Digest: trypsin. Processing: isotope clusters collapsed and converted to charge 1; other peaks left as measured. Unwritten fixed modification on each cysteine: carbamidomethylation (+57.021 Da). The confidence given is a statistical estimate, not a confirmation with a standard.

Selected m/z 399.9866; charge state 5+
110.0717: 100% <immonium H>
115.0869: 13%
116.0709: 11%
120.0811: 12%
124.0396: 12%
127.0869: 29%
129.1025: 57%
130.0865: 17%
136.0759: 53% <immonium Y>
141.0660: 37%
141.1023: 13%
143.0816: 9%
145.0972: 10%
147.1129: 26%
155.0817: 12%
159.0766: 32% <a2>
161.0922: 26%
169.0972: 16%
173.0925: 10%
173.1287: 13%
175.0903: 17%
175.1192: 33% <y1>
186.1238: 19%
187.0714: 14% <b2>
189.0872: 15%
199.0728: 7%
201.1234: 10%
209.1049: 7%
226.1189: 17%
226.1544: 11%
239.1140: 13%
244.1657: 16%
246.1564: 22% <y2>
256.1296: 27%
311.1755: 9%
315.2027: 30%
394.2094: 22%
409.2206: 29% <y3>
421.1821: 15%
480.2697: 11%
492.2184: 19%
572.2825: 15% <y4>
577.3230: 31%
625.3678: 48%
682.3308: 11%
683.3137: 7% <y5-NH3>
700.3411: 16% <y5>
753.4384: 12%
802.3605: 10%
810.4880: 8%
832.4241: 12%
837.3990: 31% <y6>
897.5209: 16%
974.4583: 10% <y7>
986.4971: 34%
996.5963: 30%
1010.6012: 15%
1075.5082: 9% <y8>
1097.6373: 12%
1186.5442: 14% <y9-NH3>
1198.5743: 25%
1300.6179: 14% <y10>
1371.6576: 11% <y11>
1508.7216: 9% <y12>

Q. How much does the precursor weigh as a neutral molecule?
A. 1994.897 Da, from (m/z − 1.00728) × 5.

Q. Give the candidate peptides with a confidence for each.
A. GEEATHAPQTHHQYYAR (prob. 99%)

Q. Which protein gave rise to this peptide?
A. DnaJ homolog subfamily B member 12 isoform X1 (LOC118278863, A0A9R0F5D1, Spodoptera frugiperda), residues 170 to 186; it is shared, with other genes numbering 1.

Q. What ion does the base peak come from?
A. The identity of the m/z 110.0717 peak is immonium H: the immonium ion of histidine.

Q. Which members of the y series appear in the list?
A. y1, y2, y3, y4, y5, y6, y7, y8, y10, y11 and y12.

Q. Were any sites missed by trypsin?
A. None present.